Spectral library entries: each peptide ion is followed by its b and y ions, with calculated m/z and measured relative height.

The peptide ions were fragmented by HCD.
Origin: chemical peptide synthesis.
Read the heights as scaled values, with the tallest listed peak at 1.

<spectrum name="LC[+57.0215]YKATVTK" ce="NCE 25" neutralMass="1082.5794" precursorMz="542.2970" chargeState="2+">
<mz>147.11 248.16 274.12 347.23 405.74 437.19 448.28 469.24 485.75 519.31 636.32 647.41 737.37 810.47 836.43 937.48 970.50</mz>
<intensity>0.210 0.220 0.520 0.040 0.050 0.080 0.050 0.010 0.780 0.180 0.040 0.210 0.060 1.000 0.120 0.140 0.110</intensity>
<ann>"y1" "y2" "b2" "y3" "y7(2+)" "b3" "y4" "b8(2+)" "y8(2+)" "y5" "b5" "y6" "b6" "y7" "b7" "b8" "y8"</ann>
</spectrum>

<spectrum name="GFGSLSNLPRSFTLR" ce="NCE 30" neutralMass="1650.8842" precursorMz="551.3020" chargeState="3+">
<mz>175.12 205.10 262.12 438.76 552.32 595.84 652.38 695.89 724.40</mz>
<intensity>0.030 0.100 0.030 0.030 0.040 0.240 0.170 0.160 1.000</intensity>
<ann>"y1" "b2" "b3" "y7(2+)" "y9(2+)" "y10(2+)" "y11(2+)" "y12(2+)" "y13(2+)"</ann>
</spectrum>

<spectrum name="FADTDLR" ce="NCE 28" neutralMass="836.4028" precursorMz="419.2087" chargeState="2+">
<mz>175.12 219.11 288.20 334.14 403.23 504.28 619.30 690.34</mz>
<intensity>0.060 0.250 0.680 0.050 0.050 0.210 1.000 0.630</intensity>
<ann>"y1" "b2" "y2" "b3" "y3" "y4" "y5" "y6"</ann>
</spectrum>

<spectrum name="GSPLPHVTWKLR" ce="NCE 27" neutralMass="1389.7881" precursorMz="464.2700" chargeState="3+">
<mz>145.06 175.12 401.75 470.28 518.81 575.35 602.38 623.87 703.42 802.49 939.55 1036.61</mz>
<intensity>0.080 0.010 0.020 0.100 1.000 0.070 0.030 0.260 0.080 0.070 0.010 0.040</intensity>
<ann>"b2" "y1" "y6(2+)" "y7(2+)" "y8(2+)" "y9(2+)" "y4" "y10(2+)" "y5" "y6" "y7" "y8"</ann>
</spectrum>